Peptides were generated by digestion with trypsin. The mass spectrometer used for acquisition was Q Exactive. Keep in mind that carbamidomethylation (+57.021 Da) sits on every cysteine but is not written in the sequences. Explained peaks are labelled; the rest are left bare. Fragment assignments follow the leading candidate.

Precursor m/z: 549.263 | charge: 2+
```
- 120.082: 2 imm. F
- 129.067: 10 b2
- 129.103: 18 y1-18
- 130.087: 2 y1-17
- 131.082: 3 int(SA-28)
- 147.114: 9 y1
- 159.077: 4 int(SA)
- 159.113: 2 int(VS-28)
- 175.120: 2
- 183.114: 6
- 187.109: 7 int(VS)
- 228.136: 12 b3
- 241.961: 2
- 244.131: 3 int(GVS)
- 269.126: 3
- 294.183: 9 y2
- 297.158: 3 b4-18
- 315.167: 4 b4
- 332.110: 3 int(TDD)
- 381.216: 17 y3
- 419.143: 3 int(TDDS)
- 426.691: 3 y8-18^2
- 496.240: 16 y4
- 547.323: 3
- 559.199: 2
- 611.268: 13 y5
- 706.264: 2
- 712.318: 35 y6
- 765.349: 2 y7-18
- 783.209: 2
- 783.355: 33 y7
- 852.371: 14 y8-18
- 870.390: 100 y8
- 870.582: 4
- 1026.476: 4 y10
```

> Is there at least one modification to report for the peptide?
No, none to report.

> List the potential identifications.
{"AGVSATDDSFK": "very high, 99%"}

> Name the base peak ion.
The ion y8 gives the peak at m/z 870.390; it corresponds to the last 8 residues (SATDDSFK), charge 1+.